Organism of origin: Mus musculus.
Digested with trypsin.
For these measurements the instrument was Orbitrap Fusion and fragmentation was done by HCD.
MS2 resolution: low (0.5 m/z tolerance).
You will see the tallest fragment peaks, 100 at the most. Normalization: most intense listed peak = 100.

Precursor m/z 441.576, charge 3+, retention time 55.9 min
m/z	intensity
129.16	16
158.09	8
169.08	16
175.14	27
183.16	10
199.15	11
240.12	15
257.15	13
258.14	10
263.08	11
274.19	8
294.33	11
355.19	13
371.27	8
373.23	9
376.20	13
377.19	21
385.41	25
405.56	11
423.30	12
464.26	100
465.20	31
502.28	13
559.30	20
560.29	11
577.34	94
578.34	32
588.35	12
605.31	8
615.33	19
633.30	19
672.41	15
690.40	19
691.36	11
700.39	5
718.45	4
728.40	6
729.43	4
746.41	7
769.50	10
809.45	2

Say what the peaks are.
y1-NH3+ 158.09 | y1+ 175.14 | b2-H2O+ 240.12 | y2-NH3+ 257.15 | y2+ 274.19 | b3-H2O+ 355.19 | b3+ 373.23 | y3+ 377.19 | y4+ 464.26 | y4+ iso1 465.20 | b4-H2O+ 502.28 | y5-H2O+ 559.30 | y5+ 577.34 | y5+ iso1 578.34 | y10-H2O++ 588.35 | b5-H2O+ 615.33 | b5+ 633.30 | y6-H2O+ 672.41 | y6+ 690.40 | y6+ iso1 691.36 | a6+ 718.45 | b6-H2O+ 728.40 | b6+ 746.41

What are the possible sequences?
EKDFIILSCVR
Confidence: near certain, 99%

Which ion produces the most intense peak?
m/z 464.26 is assigned as y4+, that is, the last 4 residues (SCVR), charge 1+.

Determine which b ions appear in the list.
b3, b5 and b6.

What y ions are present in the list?
y1, y2, y3, y4, y5 and y6.